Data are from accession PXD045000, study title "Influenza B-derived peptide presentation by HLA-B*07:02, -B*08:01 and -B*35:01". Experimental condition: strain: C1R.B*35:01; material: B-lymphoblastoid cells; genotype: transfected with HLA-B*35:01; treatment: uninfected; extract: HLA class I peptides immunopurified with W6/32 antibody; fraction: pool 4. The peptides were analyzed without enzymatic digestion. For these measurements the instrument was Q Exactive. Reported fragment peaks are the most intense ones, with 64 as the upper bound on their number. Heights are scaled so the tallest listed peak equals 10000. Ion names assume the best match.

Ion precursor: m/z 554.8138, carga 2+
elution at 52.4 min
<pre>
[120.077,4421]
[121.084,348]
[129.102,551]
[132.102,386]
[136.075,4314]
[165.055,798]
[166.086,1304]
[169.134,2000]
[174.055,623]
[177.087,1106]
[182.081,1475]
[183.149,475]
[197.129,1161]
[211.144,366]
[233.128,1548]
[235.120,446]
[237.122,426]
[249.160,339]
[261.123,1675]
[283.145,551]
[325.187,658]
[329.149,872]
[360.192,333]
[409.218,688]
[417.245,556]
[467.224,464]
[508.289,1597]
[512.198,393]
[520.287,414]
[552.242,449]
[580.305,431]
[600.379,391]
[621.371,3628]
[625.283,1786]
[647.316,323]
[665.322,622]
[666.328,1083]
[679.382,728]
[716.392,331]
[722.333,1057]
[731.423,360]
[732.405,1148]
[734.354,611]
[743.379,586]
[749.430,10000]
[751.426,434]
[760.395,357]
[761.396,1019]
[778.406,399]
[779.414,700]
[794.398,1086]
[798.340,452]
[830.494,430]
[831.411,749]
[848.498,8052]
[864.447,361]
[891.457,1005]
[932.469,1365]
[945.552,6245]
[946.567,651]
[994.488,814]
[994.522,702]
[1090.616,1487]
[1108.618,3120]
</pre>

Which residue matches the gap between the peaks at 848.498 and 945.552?
Subtraction gives 97.054, which matches the residue mass of proline (P) (97.053).

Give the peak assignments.
136.08 -> imm(Y); 166.09 -> y1; 169.13 -> int PV-CO; 197.13 -> int PV; 233.13 -> a2; 261.12 -> b2; 325.19 -> int PVQ; 360.19 -> b3; 409.22 -> y3; 508.29 -> y4; 621.37 -> y5; 731.42 -> y6-H2O; 732.41 -> y6-NH3; 749.43 -> y6; 830.49 -> y7-H2O; 848.50 -> y7; 945.55 -> y8; 1108.62 -> prec

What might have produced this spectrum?
YPVQLVRSF
Chance of being right: 99%
Other candidates: nothing close

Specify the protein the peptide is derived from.
Receptor for retinol uptake STRA6 (STRA6, Q9BX79), residues 223 to 231.

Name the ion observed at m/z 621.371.
m/z 621.371 = y5; the last 5 residues (LVRSF), charge 1+.